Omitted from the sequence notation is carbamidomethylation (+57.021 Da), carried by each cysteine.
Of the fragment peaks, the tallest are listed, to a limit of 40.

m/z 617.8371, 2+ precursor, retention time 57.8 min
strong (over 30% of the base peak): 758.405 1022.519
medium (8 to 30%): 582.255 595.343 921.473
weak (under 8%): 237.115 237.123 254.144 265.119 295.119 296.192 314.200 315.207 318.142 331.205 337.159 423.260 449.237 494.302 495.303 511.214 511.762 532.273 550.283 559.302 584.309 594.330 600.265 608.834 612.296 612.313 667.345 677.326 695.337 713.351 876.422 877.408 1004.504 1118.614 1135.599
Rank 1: VITYYTALYK, probability 0.99
Modifications: none
Chemical formula: C61H91N11O16
Theoretical neutral mass: 1233.6645 Da
Error: -3.9 ppm
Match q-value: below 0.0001
Protein's organism: Flavobacterium johnsoniae
Observed mass: 1233.660 Da
Order taken from the database: L8-K10
What each peak is: 423.26 [y3 +LYK], 494.30 [y4 +A], 595.34 [y5 +T], 758.41 [y6 +Y], 921.47 [y7 +Y], 1022.52 [y8 +T], 511.76 [y8^2], 1135.60 [y9 +I], 1004.50 [y8-18], 559.30 [y9-18^2], 296.19 [b3-18], 608.83 [precursor-18^2], 237.12 [internal TY-28], 265.12 [internal TY], 449.24 [internal YTAL]

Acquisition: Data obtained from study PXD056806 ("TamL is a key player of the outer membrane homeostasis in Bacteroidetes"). Organism(s): Flavobacterium johnsoniae. Digest: trypsin. For these measurements the instrument was timsTOF Pro.